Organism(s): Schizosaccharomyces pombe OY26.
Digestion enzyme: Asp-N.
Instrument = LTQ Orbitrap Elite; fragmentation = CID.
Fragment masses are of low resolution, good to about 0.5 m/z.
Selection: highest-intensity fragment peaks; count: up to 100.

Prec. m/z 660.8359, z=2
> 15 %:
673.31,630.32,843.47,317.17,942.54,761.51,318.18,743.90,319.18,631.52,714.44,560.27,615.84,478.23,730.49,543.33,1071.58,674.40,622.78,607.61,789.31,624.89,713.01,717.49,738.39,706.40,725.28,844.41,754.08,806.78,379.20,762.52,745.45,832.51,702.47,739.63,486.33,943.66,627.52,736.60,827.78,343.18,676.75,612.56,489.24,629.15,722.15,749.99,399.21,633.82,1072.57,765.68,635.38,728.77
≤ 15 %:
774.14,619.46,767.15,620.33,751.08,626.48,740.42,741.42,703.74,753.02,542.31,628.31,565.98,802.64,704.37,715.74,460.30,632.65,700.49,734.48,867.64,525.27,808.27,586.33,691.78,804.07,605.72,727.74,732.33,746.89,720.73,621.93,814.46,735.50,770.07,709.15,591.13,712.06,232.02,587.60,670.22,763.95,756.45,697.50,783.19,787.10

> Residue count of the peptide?
Its length is 14 residues.

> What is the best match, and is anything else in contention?
DKSSAAIGLVESGS (99%)

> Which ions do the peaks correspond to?
379.20 = y(4), 478.23 = y(5), 761.51 = y(8), 832.51 = y(9), 489.24 = b(5), 560.27 = b(6), 673.31 = b(7), 843.47 = b(9), 942.54 = b(10), 1071.58 = b(11), 814.46 = y(9)-H2O, 542.31 = b(6)-H2O, 543.33 = b(6)-NH3, 674.40 = b(7) 13C, 762.52 = y(8) 13C, 844.41 = b(9) 13C, 943.66 = b(10) 13C, 1072.57 = b(11) 13C

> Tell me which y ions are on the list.
y4, y5, y8 and y9.

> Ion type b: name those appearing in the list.
b5, b6, b7, b9, b10 and b11.

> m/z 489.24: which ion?
The ion b(5) gives the peak at m/z 489.24; it corresponds to the first 5 residues (DKSSA), charge 1+.